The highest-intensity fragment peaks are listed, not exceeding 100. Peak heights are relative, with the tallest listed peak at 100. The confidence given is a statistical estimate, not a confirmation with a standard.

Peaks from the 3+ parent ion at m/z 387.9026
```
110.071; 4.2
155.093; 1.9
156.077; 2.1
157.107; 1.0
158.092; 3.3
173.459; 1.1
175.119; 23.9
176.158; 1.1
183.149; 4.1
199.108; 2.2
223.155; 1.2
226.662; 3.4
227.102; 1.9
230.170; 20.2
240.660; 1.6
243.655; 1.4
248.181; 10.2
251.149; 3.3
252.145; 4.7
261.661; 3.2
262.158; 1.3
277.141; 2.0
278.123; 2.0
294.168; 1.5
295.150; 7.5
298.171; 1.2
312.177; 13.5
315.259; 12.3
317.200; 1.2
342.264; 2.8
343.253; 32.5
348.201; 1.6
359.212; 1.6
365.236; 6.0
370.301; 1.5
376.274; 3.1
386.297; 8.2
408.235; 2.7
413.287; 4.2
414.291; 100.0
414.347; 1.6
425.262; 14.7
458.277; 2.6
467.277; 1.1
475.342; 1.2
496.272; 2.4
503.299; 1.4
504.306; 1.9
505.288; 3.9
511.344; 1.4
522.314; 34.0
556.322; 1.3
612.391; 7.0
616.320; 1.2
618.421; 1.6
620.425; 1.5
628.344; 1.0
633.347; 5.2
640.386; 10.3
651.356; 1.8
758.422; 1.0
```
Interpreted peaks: [(110.071, "immonium H"), (157.107, "y1-H2O"), (158.092, "y1-NH3"), (175.119, "y1"), (199.108, "int. PE-CO"), (223.155, "int. LH-CO"), (227.102, "int. PE"), (230.170, "intact tag"), (251.149, "int. LH"), (261.661, "y4^2"), (294.168, "y2-H2O"), (295.150, "y2-NH3"), (312.177, "y2"), (315.259, "a1"), (343.253, "b1"), (348.201, "int. PLH"), (386.297, "a2"), (408.235, "y3-NH3"), (414.291, "b2"), (425.262, "y3"), (504.306, "y4-H2O"), (505.288, "y4-NH3"), (511.344, "b3"), (522.314, "y4"), (612.391, "a4"), (633.347, "y5-H2O"), (640.386, "b4"), (651.356, "y5")]
Likeliest peptide: (+229.16)-IAPEPLHR (0.99)
Mods: a TMT 6/10/11-plex tag on the N-terminus
Chemical formula: C50[13C]4H89N14[15N]O13
Mass error: -0.8 ppm
Intensity explained: 81%
Measured neutral mass: 1160.686 Da
Order taken from the database: none

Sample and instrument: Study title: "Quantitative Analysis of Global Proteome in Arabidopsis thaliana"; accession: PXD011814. The biological source of the sample is Arabidopsis thaliana. Sample conditions: material: seedling. Digestion enzyme: trypsin. MS2 spectra: HCD, acquired on Q Exactive.